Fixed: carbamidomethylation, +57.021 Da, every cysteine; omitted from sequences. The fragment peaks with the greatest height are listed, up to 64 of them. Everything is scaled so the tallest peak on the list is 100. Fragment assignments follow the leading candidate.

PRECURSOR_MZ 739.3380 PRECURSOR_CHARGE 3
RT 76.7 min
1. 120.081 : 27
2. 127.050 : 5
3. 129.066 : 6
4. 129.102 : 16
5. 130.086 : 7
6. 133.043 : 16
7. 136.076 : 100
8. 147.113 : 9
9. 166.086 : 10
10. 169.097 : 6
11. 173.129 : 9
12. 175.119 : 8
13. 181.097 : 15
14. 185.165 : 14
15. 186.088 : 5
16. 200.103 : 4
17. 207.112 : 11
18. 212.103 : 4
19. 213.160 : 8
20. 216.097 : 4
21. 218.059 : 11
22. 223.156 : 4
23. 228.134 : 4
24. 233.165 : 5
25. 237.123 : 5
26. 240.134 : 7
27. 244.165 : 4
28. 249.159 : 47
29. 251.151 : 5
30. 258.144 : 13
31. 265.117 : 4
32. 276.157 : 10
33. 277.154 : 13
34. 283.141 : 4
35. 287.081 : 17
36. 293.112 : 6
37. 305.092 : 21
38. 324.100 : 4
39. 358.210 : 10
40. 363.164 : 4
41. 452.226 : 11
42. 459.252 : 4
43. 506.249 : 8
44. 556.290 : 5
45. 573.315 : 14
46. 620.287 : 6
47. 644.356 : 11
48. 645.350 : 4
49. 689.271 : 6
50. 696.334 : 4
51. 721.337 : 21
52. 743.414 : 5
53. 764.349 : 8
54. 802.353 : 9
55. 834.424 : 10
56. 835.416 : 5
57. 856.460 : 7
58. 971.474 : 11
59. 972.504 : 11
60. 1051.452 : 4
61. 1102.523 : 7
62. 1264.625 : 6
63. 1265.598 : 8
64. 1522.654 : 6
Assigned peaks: 147.113 is y1 | 276.157 is y2 | 506.249 is y4 | 620.287 is y5 | 721.337 is y6 | 834.424 is y7 | 971.474 is y8 | 1102.523 is y9 | 1265.598 is y10 | 277.154 is b2 | 129.102 is y1-H2O | 130.086 is y1-NH3 | 258.144 is y2-H2O | 249.159 is a2 | 129.066 is int GA | 216.097 is int TN | 218.059 is int CG | 223.156 is int HI-CO | 251.151 is int HI | 265.117 is int EY-CO | 287.081 is int CGS-H2O | 293.112 is int EY | 305.092 is int CGS | 324.100 is int YC | 133.043 is imm. C(cam) | 136.076 is imm. Y
Possible sequences:
1) IYCGSIGAEYMHITNTEEK - 0.99
Calculated monoisotopic mass: 2214.9926 Da
Precursor mass error: -0.2 ppm
Intensity explained: 57%
Bond coverage: 10 of 18
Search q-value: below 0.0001
Protein match: 2-oxoglutarate dehydrogenase E1 component (sucA, B4ESQ9)
Location: 162-180
Taxon: Proteus mirabilis
Observed mass: 2214.992 Da

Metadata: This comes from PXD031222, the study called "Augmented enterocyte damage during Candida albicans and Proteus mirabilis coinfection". The study covers Candida albicans and Proteus mirabilis HI4320. Digestion of the proteins employed trypsin. Which instrument? Q Exactive HF.